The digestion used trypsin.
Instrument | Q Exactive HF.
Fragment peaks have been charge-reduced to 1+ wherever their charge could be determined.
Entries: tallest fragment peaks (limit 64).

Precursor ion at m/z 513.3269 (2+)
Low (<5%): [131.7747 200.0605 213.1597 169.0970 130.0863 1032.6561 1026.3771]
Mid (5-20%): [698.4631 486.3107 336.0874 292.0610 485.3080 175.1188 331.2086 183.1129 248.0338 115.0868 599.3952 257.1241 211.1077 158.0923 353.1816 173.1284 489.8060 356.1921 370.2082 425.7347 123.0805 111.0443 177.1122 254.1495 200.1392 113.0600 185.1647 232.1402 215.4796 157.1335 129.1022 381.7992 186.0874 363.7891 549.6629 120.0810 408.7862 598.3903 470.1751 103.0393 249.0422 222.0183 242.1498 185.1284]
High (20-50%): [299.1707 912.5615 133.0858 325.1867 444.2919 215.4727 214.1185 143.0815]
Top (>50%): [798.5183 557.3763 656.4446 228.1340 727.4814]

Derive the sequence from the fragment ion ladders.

Precursor m/z 513.3269 at 2+ works out to 1024.639 Da neutral mass.

From a start of water plus a proton (19.018), the y ions read from the C-terminal end:
y1 175.1188: +156.1010 = R
y2 232.1402: +57.0214 = G
y3 331.2086: +99.0684 = V
y4 444.2919: +113.0833 = L/I
y5 557.3763: +113.0844 = L/I
y6 656.4446: +99.0683 = V
y7 727.4814: +71.0368 = A
y8 798.5183: +71.0369 = A
y9 912.5615: +114.0432 = N
From: last y ion; to: whole peptide (MH+); difference: 113.09 = L/I

b ions in order from the N-terminus, measured from a proton (1.007):
b2 228.1340: +227.1267 = possibly A + R, or L/I + N, or Q + V
b3 299.1707: +71.0367 = A
b4 370.2082: +71.0375 = A

Match: INAAVLLVGR, calculated mass 1024.639 Da. Telling L from I takes more than these masses.

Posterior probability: 0.99
Annotated peaks:
- int(AA-CO), 115.0868
- int(AA), 143.0815
- y(1)-NH3, 158.0923
- y(1), 175.1188
- int(VL-CO), 185.1647
- int(NA), 186.0874
- a(2), 200.1392
- b(2)-NH3, 211.1077
- int(VL), 213.1597
- b(2), 228.1340
- y(2), 232.1402
- int(AAV), 242.1498
- int(NAA), 257.1241
- b(3), 299.1707
- y(3), 331.2086
- b(4)-NH3, 353.1816
- int(NAAV), 356.1921
- b(4), 370.2082
- y(4), 444.2919
- y(5), 557.3763
- y(6), 656.4446
- y(7), 727.4814
- y(8), 798.5183
- y(9), 912.5615